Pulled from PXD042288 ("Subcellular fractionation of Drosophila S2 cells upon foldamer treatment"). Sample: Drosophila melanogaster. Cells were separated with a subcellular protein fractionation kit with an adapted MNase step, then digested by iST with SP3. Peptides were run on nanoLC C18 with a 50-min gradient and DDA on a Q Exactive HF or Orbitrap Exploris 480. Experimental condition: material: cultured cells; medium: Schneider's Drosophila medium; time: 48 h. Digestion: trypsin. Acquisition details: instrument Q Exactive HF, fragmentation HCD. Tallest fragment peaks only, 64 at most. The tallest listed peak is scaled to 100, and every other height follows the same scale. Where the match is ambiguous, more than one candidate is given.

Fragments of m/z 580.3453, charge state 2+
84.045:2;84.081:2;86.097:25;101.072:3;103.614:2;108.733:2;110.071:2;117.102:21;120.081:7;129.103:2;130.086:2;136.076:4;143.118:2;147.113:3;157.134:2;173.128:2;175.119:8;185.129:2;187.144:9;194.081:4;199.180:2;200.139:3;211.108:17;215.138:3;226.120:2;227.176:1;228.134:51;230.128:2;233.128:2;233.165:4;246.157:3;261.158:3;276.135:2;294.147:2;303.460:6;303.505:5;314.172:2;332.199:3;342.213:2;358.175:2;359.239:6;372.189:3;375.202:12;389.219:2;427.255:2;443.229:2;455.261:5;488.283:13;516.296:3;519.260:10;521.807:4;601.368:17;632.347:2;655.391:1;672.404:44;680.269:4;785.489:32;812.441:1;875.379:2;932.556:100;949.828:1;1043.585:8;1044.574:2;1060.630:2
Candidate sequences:
* VQFLAIEIAR - near certain, 99%
Modified residues: none
Chemical formula: C54H90N14O14
Calculated mass: 1158.6761 Da
Precursor error: -0.0 ppm
Intensity explained: 76%
Bond coverage: 8 of 9
From protein: RE39629p (Dmel\CG7519, Q9VP29)
Organism: Drosophila melanogaster
Ions assigned: imm E-H2O at 84.045; imm L/I at 86.097; imm Q at 101.072; imm F at 120.081; internal LA-CO at 157.134; y1 at 175.119; internal LA at 185.129; a2 at 200.139; b2-NH3 at 211.108; b2 at 228.134; internal FL-CO at 233.165; y2 at 246.157; internal FL at 261.158; internal QF at 276.135; internal AIE at 314.172; internal FLA at 332.199; y3-NH3 at 342.213; b3-NH3 at 358.175; y3 at 359.239; b3 at 375.202; internal QFL at 389.219; internal LAIE at 427.255; b4 at 488.283; y9-H2O++ at 521.807; y5 at 601.368; b6 at 672.404; y7 at 785.489; y8 at 932.556; y9-NH3 at 1043.585